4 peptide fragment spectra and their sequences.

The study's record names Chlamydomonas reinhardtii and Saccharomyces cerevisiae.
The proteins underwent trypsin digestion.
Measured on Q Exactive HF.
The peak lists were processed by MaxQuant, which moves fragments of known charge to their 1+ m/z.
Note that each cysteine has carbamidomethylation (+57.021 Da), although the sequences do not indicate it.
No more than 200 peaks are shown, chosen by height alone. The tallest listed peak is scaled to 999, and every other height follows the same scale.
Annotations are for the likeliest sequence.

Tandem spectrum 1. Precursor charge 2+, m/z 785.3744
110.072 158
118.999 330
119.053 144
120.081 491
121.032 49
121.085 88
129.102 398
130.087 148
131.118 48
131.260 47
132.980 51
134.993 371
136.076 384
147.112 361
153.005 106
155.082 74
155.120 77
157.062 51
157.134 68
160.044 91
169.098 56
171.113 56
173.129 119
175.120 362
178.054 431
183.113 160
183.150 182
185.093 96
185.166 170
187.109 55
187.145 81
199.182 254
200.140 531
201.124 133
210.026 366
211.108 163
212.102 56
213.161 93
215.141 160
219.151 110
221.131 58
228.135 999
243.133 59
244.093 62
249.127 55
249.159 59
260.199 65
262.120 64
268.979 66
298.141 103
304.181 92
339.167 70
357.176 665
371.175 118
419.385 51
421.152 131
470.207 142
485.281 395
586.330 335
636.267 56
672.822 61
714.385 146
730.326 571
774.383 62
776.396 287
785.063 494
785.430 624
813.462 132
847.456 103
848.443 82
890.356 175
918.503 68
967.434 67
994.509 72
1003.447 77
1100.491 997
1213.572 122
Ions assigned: y1 +K at 147.11, y3 +CY at 470.21, y5 +PY at 730.33, y6 +C at 890.36, y7 +L at 1003.45, y8 +P at 1100.49, y9 +L at 1213.57, b2 +NL at 228.14, b3 +E at 357.18, y1-18 at 129.10, y1-17 at 130.09, b2-17 at 211.11, b3-18 at 339.17, a2 at 200.14, internal-PLC at 371.18, internal-CPY at 421.15, Y immonium at 136.08
Possible peptides:
1. NLELPLCPYCYK: near certain
Formula: C71H108N16O20S2 | Error: -1.6 ppm | Matched intensity: 40% | Bonds covered: 8 of 11 | Source protein: NAD-dependent histone deacetylase SIR2 (SIR2, P06700)

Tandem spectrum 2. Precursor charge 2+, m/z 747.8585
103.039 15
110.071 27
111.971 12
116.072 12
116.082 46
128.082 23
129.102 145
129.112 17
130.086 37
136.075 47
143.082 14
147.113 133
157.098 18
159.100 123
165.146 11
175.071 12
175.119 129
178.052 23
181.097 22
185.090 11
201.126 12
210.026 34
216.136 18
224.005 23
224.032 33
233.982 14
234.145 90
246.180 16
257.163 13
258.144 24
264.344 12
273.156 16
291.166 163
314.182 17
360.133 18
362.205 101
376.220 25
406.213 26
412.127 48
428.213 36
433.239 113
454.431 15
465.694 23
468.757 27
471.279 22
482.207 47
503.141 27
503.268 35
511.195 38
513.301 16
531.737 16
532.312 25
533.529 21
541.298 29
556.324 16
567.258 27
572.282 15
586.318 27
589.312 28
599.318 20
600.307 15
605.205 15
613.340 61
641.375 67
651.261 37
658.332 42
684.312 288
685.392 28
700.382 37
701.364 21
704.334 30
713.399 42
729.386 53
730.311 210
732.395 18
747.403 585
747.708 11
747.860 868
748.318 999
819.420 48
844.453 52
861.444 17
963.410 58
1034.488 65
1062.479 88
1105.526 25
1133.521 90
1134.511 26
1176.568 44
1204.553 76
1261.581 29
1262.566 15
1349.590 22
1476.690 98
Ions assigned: y1 +K at 147.11, y2 +S at 234.15, y3 +G at 291.17, y4 +A at 362.21, y5 +A at 433.24, y6 +V at 532.31, y10 at 844.45, y13(2+) +GRN at 586.32, b5 at 651.26, b9 at 963.41, b9(2+) at 482.21, b10 +V at 1062.48, b10(2+) at 531.74, b11 +A at 1133.52, b11(2+) at 567.26, b12 +A at 1204.55, b13 +G at 1261.58, y1-18 at 129.10, y1-17 at 130.09, y2-18 at 216.14, y3-18 at 273.16, y9-18 at 729.39, b6-18 at 730.31, a10 at 1034.49, a11 at 1105.53, prec(2+) at 747.86, R immonium at 129.11, Y immonium at 136.08
Possible peptides:
1. YCGRNPSGAVAAGSK: near certain
Formula: C61H99N21O21S | Error: -1.4 ppm | Matched intensity: 42% | Bonds covered: 8 of 14 | Source protein: 2-oxoglutarate dehydrogenase, mitochondrial (KGD1, P20967)

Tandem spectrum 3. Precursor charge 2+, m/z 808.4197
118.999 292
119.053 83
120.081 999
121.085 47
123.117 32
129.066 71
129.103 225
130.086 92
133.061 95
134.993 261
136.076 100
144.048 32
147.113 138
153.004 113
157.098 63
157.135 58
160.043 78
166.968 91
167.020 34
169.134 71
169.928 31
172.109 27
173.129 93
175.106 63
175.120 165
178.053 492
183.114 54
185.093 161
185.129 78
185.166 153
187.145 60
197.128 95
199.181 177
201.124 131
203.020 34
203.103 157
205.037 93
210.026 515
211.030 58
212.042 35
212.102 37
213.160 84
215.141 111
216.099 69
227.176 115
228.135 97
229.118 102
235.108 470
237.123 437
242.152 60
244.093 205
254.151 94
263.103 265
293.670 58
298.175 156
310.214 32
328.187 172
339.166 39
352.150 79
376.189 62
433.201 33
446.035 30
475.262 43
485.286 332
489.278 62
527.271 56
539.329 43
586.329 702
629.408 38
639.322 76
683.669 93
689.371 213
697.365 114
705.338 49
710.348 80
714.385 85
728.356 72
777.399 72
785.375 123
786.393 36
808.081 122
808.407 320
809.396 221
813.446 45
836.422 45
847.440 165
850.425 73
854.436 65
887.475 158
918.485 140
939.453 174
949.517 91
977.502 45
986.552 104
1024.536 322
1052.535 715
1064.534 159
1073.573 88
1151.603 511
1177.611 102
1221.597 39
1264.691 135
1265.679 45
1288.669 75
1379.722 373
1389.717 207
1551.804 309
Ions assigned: y2 +FA at 237.12, y3 +D at 352.15, b2 +TT at 203.10, b7 at 728.36, b8 +G at 785.38, b10 +PG at 939.45, b11 +I at 1052.54, b12 +V at 1151.60, b13 +I at 1264.69, b14 +D at 1379.72, y8-18 at 813.45, b2-18 at 185.09, b3-18 at 298.18, b7-18 at 710.35, a2 at 175.11, a11 at 1024.54, internal-GPG at 212.10, internal-VID at 328.19, internal-IDF at 376.19, F immonium at 120.08, F immonium+i at 121.09
Possible peptides:
1. TTLSSTHGPGIVIDFA: near certain
Formula: C72H114N18O24 | Error: -0.3 ppm | Matched intensity: 32% | Bonds covered: 8 of 15 | Source protein: Large ribosomal subunit protein uL1m (MRPL1, Q04599)

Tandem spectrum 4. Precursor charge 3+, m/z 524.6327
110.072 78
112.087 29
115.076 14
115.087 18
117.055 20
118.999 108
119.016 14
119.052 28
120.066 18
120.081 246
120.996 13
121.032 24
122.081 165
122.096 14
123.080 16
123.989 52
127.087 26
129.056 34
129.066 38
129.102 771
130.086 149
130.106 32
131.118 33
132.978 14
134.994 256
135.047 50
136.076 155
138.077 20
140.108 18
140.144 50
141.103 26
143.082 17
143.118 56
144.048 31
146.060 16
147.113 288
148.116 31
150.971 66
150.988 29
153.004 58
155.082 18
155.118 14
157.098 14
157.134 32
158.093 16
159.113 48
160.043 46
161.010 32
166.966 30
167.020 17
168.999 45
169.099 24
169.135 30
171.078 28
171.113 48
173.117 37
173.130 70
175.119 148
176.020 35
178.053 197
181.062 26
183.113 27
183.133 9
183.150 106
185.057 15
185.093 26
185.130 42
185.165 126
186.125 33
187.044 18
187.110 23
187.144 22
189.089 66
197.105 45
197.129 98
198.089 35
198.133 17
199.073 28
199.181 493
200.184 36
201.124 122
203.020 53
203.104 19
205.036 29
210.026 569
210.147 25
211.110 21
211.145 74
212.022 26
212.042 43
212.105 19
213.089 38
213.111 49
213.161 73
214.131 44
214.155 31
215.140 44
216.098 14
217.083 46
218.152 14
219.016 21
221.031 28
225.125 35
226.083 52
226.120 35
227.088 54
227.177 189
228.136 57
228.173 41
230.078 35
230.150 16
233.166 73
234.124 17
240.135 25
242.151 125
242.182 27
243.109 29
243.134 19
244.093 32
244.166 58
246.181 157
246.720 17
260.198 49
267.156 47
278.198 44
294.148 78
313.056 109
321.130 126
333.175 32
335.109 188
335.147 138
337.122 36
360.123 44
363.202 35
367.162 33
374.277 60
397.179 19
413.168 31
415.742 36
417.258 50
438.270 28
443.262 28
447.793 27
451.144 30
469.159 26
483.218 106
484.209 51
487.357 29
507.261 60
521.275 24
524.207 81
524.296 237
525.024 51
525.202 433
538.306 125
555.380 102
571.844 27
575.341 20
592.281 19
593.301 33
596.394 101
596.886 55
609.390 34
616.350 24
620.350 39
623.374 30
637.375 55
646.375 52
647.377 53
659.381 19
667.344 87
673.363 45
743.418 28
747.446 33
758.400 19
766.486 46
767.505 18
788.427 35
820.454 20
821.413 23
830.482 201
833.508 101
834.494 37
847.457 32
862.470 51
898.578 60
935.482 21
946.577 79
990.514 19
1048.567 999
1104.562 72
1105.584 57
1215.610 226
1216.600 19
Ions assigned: y1 +K at 147.11, y2 +M(+15.99) at 294.15, y4 +NV at 507.26, y5 +I at 620.35, y7 +PI at 830.48, y7(2+) at 415.74, y10(2+) +AIK at 571.84, b2 +QD at 244.09, y1-18 at 129.10, y1-17 at 130.09, y2-64 at 230.15, y4-64 at 443.26, y7-64 at 766.49, b2-18 at 226.08, b4-17 at 413.17, b5-18 at 483.22, b5-17 at 484.21, b7-17(2+) at 363.20, a2 at 216.10, y1-18+i at 130.11, y1+i at 148.12
Possible peptides:
1. QDSVAIKPIINVM(+15.99)K: very likely
Formula: C69H122N18O21S | Error: +0.6 ppm | Matched intensity: 16% | Bonds covered: 7 of 13 | Source protein: ATP-dependent RNA helicase ROK1 (ROK1, P45818)